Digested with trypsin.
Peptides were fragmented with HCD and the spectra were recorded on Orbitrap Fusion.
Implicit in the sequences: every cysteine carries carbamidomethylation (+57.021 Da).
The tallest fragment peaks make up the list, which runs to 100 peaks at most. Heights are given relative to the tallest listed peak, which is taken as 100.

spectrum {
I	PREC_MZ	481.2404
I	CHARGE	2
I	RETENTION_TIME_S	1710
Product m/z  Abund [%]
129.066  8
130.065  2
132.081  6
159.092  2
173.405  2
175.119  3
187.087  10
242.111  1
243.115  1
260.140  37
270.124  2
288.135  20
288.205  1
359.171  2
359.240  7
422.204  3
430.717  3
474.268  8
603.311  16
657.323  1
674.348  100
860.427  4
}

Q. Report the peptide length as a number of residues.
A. Length: 8 residues.

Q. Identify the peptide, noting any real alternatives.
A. TWAEN(+0.98)ALR [99%]

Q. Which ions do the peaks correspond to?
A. 674.348 [y6], 260.140 [a2], 288.135 [b2], 603.311 [y5], 474.268 [y4], 359.240 [y3], 860.427 [y7], 422.204 [y7-NH3²⁺], 175.119 [y1], 430.717 [y7²⁺], 159.092 [W immonium], 359.171 [b3], 270.124 [b2-H2O], 657.323 [y6-NH3], 288.205 [y2]

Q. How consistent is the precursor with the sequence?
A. Theoretical m/z 481.2405; mass error -0.3 ppm.

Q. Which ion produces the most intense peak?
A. The peak at m/z 674.348 is assigned to y6, which represents the last 6 residues (AENALR), charge 1+.

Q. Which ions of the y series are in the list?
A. y1, y2, y3, y4, y5, y6 and y7.

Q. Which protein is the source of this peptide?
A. Lipoprotein signal peptidase (lspA1, A0A0D8FTM1), residues 27 to 34.